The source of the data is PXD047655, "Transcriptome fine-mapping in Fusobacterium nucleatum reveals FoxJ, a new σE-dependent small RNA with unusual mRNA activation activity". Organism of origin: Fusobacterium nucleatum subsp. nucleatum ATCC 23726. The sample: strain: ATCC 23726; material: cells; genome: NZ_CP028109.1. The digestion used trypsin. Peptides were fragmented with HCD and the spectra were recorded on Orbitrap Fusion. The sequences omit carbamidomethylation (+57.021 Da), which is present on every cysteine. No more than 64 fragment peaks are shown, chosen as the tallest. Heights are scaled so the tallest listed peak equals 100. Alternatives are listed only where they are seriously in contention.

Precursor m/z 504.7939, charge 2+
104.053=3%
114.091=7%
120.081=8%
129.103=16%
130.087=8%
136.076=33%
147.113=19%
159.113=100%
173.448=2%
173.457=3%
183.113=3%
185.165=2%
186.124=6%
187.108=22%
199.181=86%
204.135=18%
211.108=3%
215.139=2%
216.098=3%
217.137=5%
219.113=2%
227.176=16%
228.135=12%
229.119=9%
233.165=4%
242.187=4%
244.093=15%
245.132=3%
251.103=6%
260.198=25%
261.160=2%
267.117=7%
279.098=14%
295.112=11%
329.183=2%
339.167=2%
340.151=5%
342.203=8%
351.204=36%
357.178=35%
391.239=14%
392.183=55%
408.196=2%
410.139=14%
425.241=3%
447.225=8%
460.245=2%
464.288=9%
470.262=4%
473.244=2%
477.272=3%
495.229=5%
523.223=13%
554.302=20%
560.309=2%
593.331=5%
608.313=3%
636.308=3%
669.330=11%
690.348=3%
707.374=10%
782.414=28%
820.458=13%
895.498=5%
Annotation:
199.181  a2
392.183  internal LDY
136.076  Y immonium
782.414  y6
260.198  y2
554.302  y4
147.113  y1
129.103  y1-H2O
227.176  b2
410.139  internal DYM
391.239  y3
523.223  internal LDYM
669.330  y5
130.087  y1-NH3
342.203  internal ILD
895.498  y7
242.187  y2-H2O
104.053  M immonium
408.196  internal YML
Proposed sequence: LILDYMLK
Estimated probability: 0.99
Monoisotopic mass: 1007.5725 Da
Error: +0.7 ppm
Bond coverage: 7 of 7
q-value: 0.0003
Observed mass: 1007.573 Da
Stretches of unproven order: none
Likely co-fragmented peptide: SVLNEIFGK/2 at m/z 503.78, with b2 187.108, y2 204.135, y3 351.204, y4 464.288, y5 593.331, y6 707.374, y7 820.458